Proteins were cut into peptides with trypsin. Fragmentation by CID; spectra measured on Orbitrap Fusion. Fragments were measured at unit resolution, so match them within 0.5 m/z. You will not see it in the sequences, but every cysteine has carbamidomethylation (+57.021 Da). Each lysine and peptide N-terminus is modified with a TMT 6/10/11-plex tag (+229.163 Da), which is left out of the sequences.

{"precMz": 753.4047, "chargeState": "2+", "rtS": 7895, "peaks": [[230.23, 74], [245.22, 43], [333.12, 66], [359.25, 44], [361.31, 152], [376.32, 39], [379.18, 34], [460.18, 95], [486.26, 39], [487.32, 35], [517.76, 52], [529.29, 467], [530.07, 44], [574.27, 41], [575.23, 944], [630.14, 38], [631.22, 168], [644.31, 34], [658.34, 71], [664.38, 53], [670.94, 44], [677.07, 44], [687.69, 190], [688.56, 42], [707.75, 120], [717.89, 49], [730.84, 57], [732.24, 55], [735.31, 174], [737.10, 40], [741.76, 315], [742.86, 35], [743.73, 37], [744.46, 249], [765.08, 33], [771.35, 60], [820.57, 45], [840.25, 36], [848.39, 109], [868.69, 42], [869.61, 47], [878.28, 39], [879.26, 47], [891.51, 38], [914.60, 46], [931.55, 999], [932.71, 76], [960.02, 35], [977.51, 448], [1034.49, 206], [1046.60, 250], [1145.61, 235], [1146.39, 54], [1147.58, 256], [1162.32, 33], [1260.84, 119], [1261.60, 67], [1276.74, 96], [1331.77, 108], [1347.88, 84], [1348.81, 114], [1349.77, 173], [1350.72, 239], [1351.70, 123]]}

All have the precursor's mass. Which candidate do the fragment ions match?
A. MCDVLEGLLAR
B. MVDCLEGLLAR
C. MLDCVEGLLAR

Result: B, MVDCLEGLLAR. Matched b and y ions stand at 13 for A, 17 for B and 12 for C.

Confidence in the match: almost certain, 99%
Peak identities:
359.25 → y3
361.31 → b1
460.18 → b2
529.29 → y5
575.23 → b3
658.34 → y6
735.31 → b4
744.46 → p-H2O^2+
848.39 → b5
931.55 → y8
932.71 → y8 isotope
977.51 → b6
1034.49 → b7
1046.60 → y9
1145.61 → y10
1147.58 → b8
1260.84 → b9
1331.77 → b10